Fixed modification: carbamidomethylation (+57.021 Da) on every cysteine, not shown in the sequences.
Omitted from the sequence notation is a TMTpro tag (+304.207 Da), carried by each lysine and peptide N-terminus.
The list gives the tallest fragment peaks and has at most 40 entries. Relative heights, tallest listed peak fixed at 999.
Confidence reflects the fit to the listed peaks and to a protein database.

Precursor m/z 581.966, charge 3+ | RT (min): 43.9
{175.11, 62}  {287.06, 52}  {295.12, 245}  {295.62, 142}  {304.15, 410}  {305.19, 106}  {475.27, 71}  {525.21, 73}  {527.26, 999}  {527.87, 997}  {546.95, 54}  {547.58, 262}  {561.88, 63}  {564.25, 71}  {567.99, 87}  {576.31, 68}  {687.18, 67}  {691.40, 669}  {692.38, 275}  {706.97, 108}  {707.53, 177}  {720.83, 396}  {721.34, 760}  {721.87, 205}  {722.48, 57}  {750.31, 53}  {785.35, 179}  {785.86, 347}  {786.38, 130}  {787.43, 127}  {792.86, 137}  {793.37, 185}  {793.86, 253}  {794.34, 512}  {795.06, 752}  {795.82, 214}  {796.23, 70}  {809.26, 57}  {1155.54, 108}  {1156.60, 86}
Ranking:
* AVTDSYVDREER - confident
Calculated mass: 1742.8760 Da
Intensity explained: 43%
Cleavages seen: 5 of 11
Organism: Streptomyces formicae
Order not shown by the fragments: A1-V2, T3-D4, S5-D8, R9-E10
Peak labels:
y(1) 175.11
y(2)-NH3 287.06
y(4)++ 295.12
y(2) 304.15
b(2) 475.27
y(8)++ 527.26
y(5)-NH3 687.18
b(4) 691.40
b(4) iso1 692.38
b(10)++ 721.34
b(11)++ 785.86
b(8) 1155.54
b(8) iso1 1156.60

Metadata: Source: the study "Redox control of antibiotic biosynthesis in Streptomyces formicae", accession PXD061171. Organism of origin: Streptomyces formicae. Digestion: trypsin. Mass spectrometer: Orbitrap Eclipse. Fragmentation method: CID. MS2 resolution: low (0.5 m/z tolerance).